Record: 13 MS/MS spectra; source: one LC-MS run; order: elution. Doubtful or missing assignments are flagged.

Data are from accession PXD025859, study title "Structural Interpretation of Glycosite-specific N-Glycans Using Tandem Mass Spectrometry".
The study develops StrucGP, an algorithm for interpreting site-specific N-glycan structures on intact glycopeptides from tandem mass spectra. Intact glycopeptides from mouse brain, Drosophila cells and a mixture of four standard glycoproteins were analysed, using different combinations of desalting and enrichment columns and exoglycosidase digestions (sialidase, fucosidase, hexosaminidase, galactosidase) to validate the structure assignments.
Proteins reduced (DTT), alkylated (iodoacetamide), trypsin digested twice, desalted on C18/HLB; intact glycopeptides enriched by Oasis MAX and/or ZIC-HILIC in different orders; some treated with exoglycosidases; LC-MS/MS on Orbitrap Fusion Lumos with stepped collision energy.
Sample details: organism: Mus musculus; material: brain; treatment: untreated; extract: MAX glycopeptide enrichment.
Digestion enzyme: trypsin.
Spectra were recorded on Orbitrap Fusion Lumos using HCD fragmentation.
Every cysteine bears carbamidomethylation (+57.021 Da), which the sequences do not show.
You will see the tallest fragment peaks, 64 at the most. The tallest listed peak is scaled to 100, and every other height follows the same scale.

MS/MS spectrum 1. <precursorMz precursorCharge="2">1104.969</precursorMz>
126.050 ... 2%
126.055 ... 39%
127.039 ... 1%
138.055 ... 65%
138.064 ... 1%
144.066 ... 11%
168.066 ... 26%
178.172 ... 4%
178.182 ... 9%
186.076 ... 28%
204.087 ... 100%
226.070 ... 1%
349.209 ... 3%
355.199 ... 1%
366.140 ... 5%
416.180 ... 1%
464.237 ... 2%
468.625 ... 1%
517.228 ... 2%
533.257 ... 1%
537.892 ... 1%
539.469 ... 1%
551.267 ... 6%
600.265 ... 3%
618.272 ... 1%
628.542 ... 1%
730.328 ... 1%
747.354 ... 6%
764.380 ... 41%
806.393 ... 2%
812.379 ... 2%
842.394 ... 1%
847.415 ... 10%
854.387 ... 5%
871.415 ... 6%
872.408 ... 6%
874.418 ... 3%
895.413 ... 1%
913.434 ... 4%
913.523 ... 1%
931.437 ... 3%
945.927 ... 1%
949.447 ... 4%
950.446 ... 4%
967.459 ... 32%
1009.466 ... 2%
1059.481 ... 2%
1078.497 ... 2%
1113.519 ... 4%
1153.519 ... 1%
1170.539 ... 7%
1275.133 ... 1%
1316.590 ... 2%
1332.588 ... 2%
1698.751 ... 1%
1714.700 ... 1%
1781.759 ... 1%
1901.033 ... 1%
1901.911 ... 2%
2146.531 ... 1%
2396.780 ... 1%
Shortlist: {"NVSDTTK, glycosylated (about 1445 Da of glycan, composition uncertain)": "90%"}
Neutral mass: 2207.923 Da
Assignments: oxonium HexNAc fragment = 138.055, oxonium HexNAc fragment = 144.066, oxonium HexNAc-2H2O = 168.066, oxonium HexNAc-H2O = 186.076, oxonium HexNAc = 204.087, y3 = 349.209, oxonium HexHexNAc = 366.140, b4 = 416.180, y4 = 464.237, b5 = 517.228, y5-H2O = 533.257, y5 = 551.267, b6-H2O = 600.265, b6 = 618.272, Y0 = 764.380, Y1 = 967.459, Y1+Fuc = 1113.519, Y2 = 1170.539, Y2+Fuc = 1316.590, Y3 = 1332.588

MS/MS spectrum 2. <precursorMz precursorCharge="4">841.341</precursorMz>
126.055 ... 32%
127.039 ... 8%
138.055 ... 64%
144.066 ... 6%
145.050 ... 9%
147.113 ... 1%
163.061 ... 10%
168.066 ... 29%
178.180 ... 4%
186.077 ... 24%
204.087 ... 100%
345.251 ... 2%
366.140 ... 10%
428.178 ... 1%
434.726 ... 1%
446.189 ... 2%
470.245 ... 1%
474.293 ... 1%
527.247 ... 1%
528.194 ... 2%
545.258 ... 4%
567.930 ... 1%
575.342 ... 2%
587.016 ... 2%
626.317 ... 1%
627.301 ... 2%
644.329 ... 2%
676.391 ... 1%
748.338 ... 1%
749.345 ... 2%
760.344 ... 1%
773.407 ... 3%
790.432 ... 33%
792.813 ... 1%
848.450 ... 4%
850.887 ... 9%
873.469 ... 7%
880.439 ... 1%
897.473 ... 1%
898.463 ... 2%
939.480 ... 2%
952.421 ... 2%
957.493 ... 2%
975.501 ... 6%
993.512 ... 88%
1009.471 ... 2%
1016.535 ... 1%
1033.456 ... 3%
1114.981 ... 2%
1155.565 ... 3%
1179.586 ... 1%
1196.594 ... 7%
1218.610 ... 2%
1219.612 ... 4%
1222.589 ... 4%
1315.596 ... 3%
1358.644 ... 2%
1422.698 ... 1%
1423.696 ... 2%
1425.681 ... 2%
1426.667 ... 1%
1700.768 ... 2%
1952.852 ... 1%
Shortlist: {"NTTEVVK plus an N-glycan near 2570 Da; its composition is open, taking the precursor as the M+2 isotope peak": "90%"}
Neutral mass: 3361.335 Da
Assignments: oxonium HexNAc fragment = 138.055, oxonium HexNAc fragment = 144.066, y1 = 147.113, oxonium HexNAc-2H2O = 168.066, oxonium HexNAc-H2O = 186.077, oxonium HexNAc = 204.087, y3 = 345.251, oxonium HexHexNAc = 366.140, b4-H2O = 428.178, b4 = 446.189, y4 = 474.293, b5-H2O = 527.247, oxonium Hex2HexNAc = 528.194, b5 = 545.258, y5 = 575.342, b6-H2O = 626.317, b6-NH3 = 627.301, b6 = 644.329, y6 = 676.391, Y0 = 790.432, Y1 = 993.512, Y2 = 1196.594, Y3 = 1358.644

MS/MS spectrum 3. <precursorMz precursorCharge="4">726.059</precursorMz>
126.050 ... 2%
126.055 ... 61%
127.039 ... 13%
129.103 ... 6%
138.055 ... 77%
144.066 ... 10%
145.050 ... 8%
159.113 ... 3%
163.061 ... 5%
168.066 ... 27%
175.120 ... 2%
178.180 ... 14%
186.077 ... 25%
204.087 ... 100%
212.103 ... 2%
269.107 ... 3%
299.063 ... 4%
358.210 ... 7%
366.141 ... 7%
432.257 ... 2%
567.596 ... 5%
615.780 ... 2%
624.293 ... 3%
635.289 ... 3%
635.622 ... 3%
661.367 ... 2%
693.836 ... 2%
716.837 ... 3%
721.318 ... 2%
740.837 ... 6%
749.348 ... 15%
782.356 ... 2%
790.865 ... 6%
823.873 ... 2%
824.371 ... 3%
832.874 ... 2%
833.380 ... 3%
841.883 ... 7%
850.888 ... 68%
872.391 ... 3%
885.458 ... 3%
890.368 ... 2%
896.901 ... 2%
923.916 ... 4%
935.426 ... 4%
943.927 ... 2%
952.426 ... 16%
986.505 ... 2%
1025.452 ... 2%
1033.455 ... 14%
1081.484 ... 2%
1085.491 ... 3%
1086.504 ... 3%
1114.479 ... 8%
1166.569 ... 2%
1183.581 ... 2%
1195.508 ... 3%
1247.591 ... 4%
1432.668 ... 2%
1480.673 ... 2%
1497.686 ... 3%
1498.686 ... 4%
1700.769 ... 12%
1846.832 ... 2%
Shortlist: {"HMNETSHTQGSLR plus an N-glycan near 1404 Da; its composition is open": "90%"}
Neutral mass: 2900.207 Da
Assignments: b2-H2O 2+ = 126.050, oxonium HexNAc fragment = 138.055, oxonium HexNAc fragment = 144.066, oxonium HexNAc-2H2O = 168.066, y1 = 175.120, oxonium HexNAc-H2O = 186.077, oxonium HexNAc = 204.087, b2 = 269.107, y3-NH3 = 358.210, oxonium HexHexNAc = 366.141, y4 = 432.257, Y1 3+ = 567.596, Y2 3+ = 635.289, Y2 3+ M+1 = 635.622, y6 = 661.367, Y0 2+ = 749.348, Y1 2+ = 850.888, y8 = 885.458, Y1+Fuc 2+ = 923.916, Y2 2+ = 952.426, y9 = 986.505, Y2+Fuc 2+ = 1025.452, Y3 2+ = 1033.455, Y4 2+ = 1114.479, Y5 2+ = 1195.508, Y0 = 1497.686, Y0 M+1 = 1498.686, Y1 = 1700.769, Y1+Fuc = 1846.832

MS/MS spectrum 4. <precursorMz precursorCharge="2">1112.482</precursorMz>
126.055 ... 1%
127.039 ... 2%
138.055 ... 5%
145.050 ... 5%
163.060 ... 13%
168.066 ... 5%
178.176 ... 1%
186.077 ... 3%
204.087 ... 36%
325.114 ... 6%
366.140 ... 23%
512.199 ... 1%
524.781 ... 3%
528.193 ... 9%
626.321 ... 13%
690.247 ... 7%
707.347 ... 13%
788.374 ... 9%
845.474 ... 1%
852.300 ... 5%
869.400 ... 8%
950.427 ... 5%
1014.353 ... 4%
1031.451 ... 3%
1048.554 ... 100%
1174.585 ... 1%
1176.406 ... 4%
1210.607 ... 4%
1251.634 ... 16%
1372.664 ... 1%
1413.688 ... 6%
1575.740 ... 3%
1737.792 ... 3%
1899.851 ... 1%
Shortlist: none found
Neutral mass: 2222.949 Da

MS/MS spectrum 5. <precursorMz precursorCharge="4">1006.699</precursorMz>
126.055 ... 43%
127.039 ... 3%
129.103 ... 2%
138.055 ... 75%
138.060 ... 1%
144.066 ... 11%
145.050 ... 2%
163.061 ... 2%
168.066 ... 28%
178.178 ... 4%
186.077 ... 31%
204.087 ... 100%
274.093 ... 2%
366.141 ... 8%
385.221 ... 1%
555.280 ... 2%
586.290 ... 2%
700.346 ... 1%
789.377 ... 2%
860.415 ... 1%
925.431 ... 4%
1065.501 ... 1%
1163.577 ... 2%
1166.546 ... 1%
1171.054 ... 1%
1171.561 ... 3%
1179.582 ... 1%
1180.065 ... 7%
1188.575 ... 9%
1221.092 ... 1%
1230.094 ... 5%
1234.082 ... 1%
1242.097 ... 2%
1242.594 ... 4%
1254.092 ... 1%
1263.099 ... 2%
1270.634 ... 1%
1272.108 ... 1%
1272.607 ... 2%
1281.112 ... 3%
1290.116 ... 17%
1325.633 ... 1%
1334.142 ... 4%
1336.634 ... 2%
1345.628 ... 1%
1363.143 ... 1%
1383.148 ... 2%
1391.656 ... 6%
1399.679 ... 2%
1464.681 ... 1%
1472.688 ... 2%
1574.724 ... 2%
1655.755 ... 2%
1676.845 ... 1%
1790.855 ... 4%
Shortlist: {"HNFRPGTDFVVEYIDSN(+1647.61)HTK": "90%"}
PTMs: an N-glycan of composition HexNAc5Hex3Fuc1 on N17
Backbone bonds with an ion: 7 of 19
Source protein: Neurofascin (Nfasc, Q810U3)
Neutral mass: 4022.767 Da
Assignments: y1-H2O = 129.103, oxonium HexNAc fragment = 138.055, oxonium HexNAc fragment = 144.066, oxonium HexNAc-2H2O = 168.066, oxonium HexNAc-H2O = 186.077, oxonium HexNAc = 204.087, oxonium HexHexNAc = 366.141, y3 = 385.221, b4 = 555.280, y5 = 586.290, b12 2+ = 700.346, Y1 3+ = 860.415, b8 = 925.431, b10 = 1171.561, b11 = 1270.634, Y1 2+ = 1290.116, Y1+Fuc 2+ = 1363.143, Y2 2+ = 1391.656, b12 = 1399.679, Y2+Fuc 2+ = 1464.681, Y3 2+ = 1472.688, b15 = 1790.855

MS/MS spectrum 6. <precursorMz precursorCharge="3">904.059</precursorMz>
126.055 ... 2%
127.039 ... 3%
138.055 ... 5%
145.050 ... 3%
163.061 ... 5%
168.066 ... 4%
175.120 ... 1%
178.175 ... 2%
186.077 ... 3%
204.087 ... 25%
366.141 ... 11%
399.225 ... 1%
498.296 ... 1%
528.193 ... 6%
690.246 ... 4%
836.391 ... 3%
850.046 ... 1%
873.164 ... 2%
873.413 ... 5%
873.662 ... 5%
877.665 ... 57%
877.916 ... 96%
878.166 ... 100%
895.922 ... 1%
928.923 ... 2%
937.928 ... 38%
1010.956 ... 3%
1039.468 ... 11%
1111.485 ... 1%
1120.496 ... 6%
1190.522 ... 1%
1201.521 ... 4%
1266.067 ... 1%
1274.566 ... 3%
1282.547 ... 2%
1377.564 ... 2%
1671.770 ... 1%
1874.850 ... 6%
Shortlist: {"ELGVVMYNCSCLAR plus an N-glycan near 1038 Da; its composition is open": "90%"}
Neutral mass: 2709.155 Da
Assignments: oxonium HexNAc fragment = 138.055, oxonium HexNAc-2H2O = 168.066, y1 = 175.120, oxonium HexNAc-H2O = 186.077, oxonium HexNAc = 204.087, oxonium HexHexNAc = 366.141, b4 = 399.225, b5 = 498.296, oxonium Hex2HexNAc = 528.193, Y0 2+ = 836.391, Y1 2+ = 937.928, Y1+Fuc 2+ = 1010.956, Y2 2+ = 1039.468, Y3 2+ = 1120.496, Y4 2+ = 1201.521, Y5 2+ = 1282.547, Y0 = 1671.770, Y1 = 1874.850

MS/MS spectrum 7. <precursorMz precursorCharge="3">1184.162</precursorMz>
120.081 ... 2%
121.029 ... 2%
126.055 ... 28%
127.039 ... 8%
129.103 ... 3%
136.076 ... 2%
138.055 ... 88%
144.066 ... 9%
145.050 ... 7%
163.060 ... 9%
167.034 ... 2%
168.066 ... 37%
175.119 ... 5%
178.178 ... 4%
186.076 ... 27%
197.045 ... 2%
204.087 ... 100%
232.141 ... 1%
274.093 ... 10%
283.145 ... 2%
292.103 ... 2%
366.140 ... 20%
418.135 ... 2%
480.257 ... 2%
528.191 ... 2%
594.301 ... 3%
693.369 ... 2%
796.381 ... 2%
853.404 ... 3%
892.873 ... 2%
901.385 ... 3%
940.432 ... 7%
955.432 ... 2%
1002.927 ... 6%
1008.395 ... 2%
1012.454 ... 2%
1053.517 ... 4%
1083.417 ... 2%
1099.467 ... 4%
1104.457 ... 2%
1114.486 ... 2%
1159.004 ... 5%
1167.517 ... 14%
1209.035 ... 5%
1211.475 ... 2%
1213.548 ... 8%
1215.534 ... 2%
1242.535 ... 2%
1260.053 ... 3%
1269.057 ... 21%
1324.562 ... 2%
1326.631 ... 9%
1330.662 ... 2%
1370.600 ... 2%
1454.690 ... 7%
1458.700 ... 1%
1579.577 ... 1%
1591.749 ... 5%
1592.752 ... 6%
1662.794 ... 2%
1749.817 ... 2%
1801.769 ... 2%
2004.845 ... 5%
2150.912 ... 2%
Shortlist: {"FYNCSAHQLCLSCVNSAFR, glycosylated (about 1216 Da of glycan, composition uncertain)": "90%"}
Neutral mass: 3549.464 Da
Assignments: immonium F = 120.081, immonium Y = 136.076, oxonium HexNAc fragment = 138.055, oxonium HexNAc fragment = 144.066, oxonium HexNAc-2H2O = 168.066, y1 = 175.119, oxonium HexNAc-H2O = 186.076, oxonium HexNAc = 204.087, a2 = 283.145, oxonium HexHexNAc = 366.140, y4 = 480.257, oxonium Hex2HexNAc = 528.191, y5 = 594.301, y6 = 693.369, y13 2+ = 796.381, y7 = 853.404, y8 = 940.432, y16 2+ = 955.432, b8 = 1008.395, y17 2+ = 1012.454, y9 = 1053.517, b9-NH3 = 1104.457, Y0 2+ = 1167.517, y10 = 1213.548, Y1 2+ = 1269.057, y11 = 1326.631, Y2 2+ = 1370.600, y12 = 1454.690, y13 = 1591.749, y13 M+1 = 1592.752, y14 = 1662.794, y15 = 1749.817

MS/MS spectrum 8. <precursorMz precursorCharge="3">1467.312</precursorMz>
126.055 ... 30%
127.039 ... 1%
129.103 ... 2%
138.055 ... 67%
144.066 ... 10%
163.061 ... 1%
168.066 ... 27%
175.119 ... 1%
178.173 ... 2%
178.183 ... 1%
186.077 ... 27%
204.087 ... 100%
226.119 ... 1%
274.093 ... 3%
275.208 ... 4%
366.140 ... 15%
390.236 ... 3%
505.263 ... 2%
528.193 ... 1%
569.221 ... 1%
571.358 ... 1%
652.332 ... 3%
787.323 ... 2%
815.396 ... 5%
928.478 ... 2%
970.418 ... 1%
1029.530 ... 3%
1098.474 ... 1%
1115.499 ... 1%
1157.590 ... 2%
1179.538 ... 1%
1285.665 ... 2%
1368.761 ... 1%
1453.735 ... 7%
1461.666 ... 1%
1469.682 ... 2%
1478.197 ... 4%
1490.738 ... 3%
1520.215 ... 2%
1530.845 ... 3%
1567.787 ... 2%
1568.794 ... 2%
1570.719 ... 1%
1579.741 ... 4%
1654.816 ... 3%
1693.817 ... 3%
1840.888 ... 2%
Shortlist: {"VDQNDNTSLQWSNPAQQTLYFDDKK carrying about 1445 Da of N-glycan of unsettled composition": "90%"}
Neutral mass: 4398.914 Da
Assignments: y1-H2O = 129.103, oxonium HexNAc fragment = 138.055, oxonium HexNAc fragment = 144.066, oxonium HexNAc-2H2O = 168.066, oxonium HexNAc-H2O = 186.077, oxonium HexNAc = 204.087, y2 = 275.208, oxonium HexHexNAc = 366.140, y3 = 390.236, y4 = 505.263, oxonium Hex2HexNAc = 528.193, y5 = 652.332, b7 = 787.323, y6 = 815.396, y7 = 928.478, b9-NH3 = 970.418, y8 = 1029.530, b10-NH3 = 1098.474, b10 = 1115.499, y9 = 1157.590, y12 = 1453.735, Y0 2+ = 1478.197, y13 = 1567.787, y13 M+1 = 1568.794, Y1 2+ = 1579.741, y14 = 1654.816, y15 = 1840.888

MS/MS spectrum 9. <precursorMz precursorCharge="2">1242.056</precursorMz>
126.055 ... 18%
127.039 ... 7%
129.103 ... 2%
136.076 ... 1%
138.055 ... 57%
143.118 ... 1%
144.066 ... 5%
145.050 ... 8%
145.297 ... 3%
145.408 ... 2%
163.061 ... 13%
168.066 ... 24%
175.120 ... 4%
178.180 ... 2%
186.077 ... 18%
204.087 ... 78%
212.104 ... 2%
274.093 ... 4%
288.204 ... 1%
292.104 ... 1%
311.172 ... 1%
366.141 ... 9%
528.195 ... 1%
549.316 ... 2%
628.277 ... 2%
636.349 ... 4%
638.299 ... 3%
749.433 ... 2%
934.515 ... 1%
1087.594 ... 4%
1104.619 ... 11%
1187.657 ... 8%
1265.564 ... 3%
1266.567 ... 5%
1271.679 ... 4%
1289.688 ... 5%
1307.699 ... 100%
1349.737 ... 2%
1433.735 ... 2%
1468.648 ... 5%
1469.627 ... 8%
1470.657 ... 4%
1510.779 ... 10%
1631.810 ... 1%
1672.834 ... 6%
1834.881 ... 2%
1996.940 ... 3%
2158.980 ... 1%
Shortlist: {"GIANLSNFIR plus an N-glycan near 1378 Da; its composition is open": "90%"}
Neutral mass: 2482.097 Da
Assignments: oxonium HexNAc fragment = 138.055, a2 = 143.118, oxonium HexNAc fragment = 144.066, oxonium HexNAc-2H2O = 168.066, y1 = 175.120, oxonium HexNAc-H2O = 186.077, oxonium HexNAc = 204.087, y2 = 288.204, oxonium HexHexNAc = 366.141, oxonium Hex2HexNAc = 528.195, y4 = 549.316, y5 = 636.349, y6 = 749.433, y8 = 934.515, Y0 = 1104.619, Y1 = 1307.699, Y2 = 1510.779, Y3 = 1672.834, Y4 = 1834.881, Y5 = 1996.940

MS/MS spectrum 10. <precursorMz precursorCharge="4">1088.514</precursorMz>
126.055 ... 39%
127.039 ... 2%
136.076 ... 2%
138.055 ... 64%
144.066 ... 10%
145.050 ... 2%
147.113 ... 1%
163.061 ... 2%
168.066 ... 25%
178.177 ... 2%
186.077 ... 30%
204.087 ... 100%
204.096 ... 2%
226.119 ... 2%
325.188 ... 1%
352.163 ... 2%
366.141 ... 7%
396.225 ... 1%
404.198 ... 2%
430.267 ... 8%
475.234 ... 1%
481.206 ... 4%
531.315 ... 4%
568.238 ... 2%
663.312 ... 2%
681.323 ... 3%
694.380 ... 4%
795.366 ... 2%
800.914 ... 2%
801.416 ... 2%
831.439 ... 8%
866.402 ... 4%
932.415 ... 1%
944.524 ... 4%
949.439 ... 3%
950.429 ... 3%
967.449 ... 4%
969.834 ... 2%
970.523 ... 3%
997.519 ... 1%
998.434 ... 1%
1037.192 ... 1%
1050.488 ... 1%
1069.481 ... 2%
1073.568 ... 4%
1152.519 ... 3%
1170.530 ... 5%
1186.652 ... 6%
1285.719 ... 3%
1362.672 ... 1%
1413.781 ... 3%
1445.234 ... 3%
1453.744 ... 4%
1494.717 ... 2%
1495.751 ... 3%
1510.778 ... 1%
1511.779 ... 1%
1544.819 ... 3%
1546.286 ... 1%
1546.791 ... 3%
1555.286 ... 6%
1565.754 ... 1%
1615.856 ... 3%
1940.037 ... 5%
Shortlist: {"VDHESLNATPQVAMQVLEIHYTPSVK with an N-glycan of about 1445 Da, composition not settled": "90%"}
Neutral mass: 4350.027 Da
Assignments: immonium Y = 136.076, oxonium HexNAc fragment = 138.055, oxonium HexNAc fragment = 144.066, y1 = 147.113, oxonium HexNAc-2H2O = 168.066, oxonium HexNAc-H2O = 186.077, oxonium HexNAc = 204.087, internal PQ = 226.119, internal PQV = 325.188, b3 = 352.163, oxonium HexHexNAc = 366.141, y10 3+ = 396.225, y4 = 430.267, b4 = 481.206, y5 = 531.315, b5 = 568.238, b6-H2O = 663.312, b6 = 681.323, y6 = 694.380, b7 = 795.366, y7 = 831.439, b8 = 866.402, y8 = 944.524, b9-H2O = 949.439, b9-NH3 = 950.429, b9 = 967.449, y17 2+ = 970.523, Y1 3+ = 1037.192, y9 = 1073.568, y10 = 1186.652, y11 = 1285.719, b13 = 1362.672, y12 = 1413.781, Y0 2+ = 1453.744, y13 = 1544.819, Y1 2+ = 1555.286, y14 = 1615.856, y17 = 1940.037

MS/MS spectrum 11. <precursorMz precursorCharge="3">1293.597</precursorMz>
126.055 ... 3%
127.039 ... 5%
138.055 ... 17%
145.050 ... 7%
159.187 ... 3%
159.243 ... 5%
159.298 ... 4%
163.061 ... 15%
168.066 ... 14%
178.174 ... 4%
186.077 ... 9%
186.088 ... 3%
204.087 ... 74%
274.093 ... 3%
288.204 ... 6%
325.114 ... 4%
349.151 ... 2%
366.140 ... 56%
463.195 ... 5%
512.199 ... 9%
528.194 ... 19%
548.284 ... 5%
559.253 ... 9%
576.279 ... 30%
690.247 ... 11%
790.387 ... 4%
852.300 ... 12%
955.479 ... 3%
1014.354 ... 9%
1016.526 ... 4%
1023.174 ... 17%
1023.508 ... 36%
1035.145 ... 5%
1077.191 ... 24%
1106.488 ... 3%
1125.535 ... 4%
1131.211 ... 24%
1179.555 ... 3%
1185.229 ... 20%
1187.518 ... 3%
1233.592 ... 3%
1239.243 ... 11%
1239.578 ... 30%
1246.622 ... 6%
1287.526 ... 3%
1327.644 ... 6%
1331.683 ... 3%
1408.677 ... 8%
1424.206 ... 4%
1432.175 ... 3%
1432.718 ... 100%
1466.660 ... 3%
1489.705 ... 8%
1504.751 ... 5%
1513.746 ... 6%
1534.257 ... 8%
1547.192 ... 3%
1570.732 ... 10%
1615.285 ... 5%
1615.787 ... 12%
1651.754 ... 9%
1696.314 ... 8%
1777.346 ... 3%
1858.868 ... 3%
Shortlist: {"ANYNLPIMVTDSGKPPM(+15.99)TN(+1200.43)ITDLR at M+1": "90%"}
PTMs: oxidation on M17 and an N-glycan of composition HexNAc2Hex4Fuc1 on N19
Backbone bonds with an ion: 7 of 23
Neutral mass: 3877.769 Da (M+1 peak)
Assignments: oxonium HexNAc fragment = 138.055, oxonium HexNAc-2H2O = 168.066, oxonium HexNAc-H2O = 186.077, b2 = 186.088, oxonium HexNAc = 204.087, y2 = 288.204, b3 = 349.151, oxonium HexHexNAc = 366.140, b4 = 463.195, oxonium HexHexNAcFuc = 512.199, oxonium Hex2HexNAc = 528.194, a5 = 548.284, b5-NH3 = 559.253, b5 = 576.279, b9 = 1016.526, Y2+Fuc 3+ = 1077.191, y22 2+ = 1246.622, b14 = 1504.751, Y1+Fuc 2+ = 1513.746, Y2+Fuc 2+ = 1615.285, Y2+Fuc 2+ M+1 = 1615.787

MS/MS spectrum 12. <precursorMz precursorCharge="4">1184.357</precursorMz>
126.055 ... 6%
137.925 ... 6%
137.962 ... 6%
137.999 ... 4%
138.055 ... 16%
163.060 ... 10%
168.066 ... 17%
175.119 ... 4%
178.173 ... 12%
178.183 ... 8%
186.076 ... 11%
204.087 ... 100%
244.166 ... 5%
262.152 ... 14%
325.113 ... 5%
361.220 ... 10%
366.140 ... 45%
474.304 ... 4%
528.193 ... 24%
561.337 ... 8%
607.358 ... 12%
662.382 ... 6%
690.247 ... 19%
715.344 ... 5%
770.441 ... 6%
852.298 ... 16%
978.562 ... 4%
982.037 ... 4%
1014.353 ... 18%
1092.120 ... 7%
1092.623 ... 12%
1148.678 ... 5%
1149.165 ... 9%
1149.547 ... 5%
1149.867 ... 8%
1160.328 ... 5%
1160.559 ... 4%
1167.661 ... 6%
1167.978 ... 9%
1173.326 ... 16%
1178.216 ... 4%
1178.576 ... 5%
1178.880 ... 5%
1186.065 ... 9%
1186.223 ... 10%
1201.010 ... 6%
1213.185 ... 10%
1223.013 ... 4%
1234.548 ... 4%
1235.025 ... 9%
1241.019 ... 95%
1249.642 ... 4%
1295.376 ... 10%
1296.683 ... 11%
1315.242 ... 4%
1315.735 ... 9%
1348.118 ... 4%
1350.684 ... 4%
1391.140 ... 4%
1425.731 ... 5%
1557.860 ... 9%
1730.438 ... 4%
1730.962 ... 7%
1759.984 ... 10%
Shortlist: {"GHLVLSPPPPHTGPALISALNILEGFN(+1216.42)LTSLVSR": "90%"}
PTMs: an N-glycan of composition HexNAc2Hex5 on N27
Backbone bonds with an ion: 13 of 33
Neutral mass: 4733.399 Da
Assignments: oxonium HexNAc fragment = 138.055, oxonium HexNAc-2H2O = 168.066, y1 = 175.119, oxonium HexNAc-H2O = 186.076, oxonium HexNAc = 204.087, y2 = 262.152, y3 = 361.220, oxonium HexHexNAc = 366.140, y4 = 474.304, oxonium Hex2HexNAc = 528.193, y5 = 561.337, b6 = 607.358, y6 = 662.382, b20 2+ = 978.562, b22 2+ = 1092.120, b22 2+ M+1 = 1092.623, b23 2+ = 1148.678, Y0 3+ = 1173.326, b24 2+ = 1213.185, Y1 3+ = 1241.019, b26 2+ = 1315.242, b26 2+ M+1 = 1315.735, y33 2+ = 1730.962

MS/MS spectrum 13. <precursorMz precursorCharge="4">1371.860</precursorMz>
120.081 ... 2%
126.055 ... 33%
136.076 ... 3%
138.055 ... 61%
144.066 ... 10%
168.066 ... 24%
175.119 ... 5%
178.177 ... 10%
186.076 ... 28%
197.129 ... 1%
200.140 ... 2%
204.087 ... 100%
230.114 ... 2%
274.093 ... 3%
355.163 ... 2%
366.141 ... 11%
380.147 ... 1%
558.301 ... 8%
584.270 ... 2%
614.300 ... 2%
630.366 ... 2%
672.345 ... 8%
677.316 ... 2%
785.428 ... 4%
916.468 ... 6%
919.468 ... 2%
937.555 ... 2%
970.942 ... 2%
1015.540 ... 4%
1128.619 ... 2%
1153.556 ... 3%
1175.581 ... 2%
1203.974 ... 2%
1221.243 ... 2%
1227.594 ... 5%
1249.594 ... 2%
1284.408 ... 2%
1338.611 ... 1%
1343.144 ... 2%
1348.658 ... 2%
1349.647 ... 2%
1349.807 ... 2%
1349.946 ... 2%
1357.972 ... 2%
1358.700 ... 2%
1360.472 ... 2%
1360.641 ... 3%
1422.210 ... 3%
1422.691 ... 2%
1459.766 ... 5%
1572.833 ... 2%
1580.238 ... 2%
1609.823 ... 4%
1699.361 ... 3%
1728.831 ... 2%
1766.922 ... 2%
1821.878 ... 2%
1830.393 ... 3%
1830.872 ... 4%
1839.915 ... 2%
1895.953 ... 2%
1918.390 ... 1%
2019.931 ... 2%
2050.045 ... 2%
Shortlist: {"TYDPSINCTVEEMTEAVEGHITTEIVMLNPANTR, glycosylated (about 1648 Da of glycan, composition uncertain), taking the precursor as the M+1 isotope peak": "90%"}
Neutral mass: 5483.411 Da
Assignments: immonium Y = 136.076, oxonium HexNAc fragment = 138.055, oxonium HexNAc fragment = 144.066, oxonium HexNAc-2H2O = 168.066, y1 = 175.119, oxonium HexNAc-H2O = 186.076, oxonium HexNAc = 204.087, oxonium HexHexNAc = 366.141, b3 = 380.147, y5 = 558.301, y6 = 672.345, b6 = 677.316, y7 = 785.428, y8 = 916.468, y9 = 1015.540, y10 = 1128.619, y24 2+ = 1343.144, y12 = 1358.700, y13 = 1459.766, y14 = 1572.833, y28 2+ = 1580.238, y31 2+ = 1728.831, y16 = 1766.922, y17 = 1895.953, Y0 2+ = 1918.390, Y1 2+ = 2019.931